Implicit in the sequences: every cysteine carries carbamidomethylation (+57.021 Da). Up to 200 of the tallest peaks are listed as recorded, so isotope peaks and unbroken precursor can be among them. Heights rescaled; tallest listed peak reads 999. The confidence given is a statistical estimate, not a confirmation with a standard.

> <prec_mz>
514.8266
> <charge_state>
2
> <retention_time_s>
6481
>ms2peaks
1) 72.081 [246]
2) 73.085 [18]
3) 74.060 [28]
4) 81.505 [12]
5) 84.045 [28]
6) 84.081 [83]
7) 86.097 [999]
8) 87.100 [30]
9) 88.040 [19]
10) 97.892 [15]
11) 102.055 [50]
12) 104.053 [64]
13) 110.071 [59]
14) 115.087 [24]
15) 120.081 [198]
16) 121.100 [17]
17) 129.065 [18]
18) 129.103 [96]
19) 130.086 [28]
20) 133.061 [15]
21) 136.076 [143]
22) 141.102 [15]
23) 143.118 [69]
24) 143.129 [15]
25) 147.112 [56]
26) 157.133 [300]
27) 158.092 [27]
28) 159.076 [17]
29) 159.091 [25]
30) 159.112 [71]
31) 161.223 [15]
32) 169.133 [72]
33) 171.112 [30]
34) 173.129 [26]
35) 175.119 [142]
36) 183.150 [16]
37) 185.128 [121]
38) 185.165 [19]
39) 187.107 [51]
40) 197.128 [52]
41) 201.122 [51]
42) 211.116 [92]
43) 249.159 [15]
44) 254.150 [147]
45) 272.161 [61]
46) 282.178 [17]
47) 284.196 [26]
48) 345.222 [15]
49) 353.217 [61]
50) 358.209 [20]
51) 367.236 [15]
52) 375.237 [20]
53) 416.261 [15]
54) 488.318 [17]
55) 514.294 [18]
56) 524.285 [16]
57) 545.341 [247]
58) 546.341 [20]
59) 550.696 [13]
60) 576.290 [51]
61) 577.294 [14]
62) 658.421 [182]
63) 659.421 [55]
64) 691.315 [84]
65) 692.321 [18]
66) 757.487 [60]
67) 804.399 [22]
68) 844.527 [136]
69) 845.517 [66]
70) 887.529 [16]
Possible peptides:
#1 ALSVLGLLSR [very strong]
Modified residues: none | Molecular formula: C46H85N13O13 | Intensity explained: 66% | Cleavages seen: 7 of 9 | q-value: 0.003 | Measured neutral mass: 1027.639 Da
Annotation: imm(L/I) (86.097) | a2+ (157.133) | y5+ (545.341) | imm(V) (72.081) | y6+ (658.421) | b3-H2O+ (254.150) | y1+ (175.119) | y8+ (844.527) | b2+ (185.128) | internal-SV-CO (159.112) | internal-LG-CO (143.118) | b4-H2O+ (353.217) | b3+ (272.161) | y7+ (757.487) | y6+ isotope (659.421) | internal-LS (201.122) | internal-SV (187.107) | internal-LG (171.112) | imm(L/I) isotope (87.100) | y1-NH3+ (158.092) | internal-LS-CO (173.129) | internal-LGL (284.196) | y5+ isotope (546.341) | y3+ (375.237) | y3-NH3+ (358.209) | imm(V) isotope (73.085) | y4+ (488.318)

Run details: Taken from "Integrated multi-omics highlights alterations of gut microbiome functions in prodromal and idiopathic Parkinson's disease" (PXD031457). Fecal proteins reduced (DTT), alkylated (iodoacetamide), SP3 bead clean-up, trypsin digestion, two peptide elution fractions; nanoLC on Acclaim PepMap C18 coupled via TriVersa NanoMate to Q Exactive HF, full MS 350-1550 m/z at 120,000 resolution, label-free. Sample conditions: organism: human gut metagenome; material: feces. The peptides come from proteins digested with trypsin. The mass spectrometer was Q Exactive HF.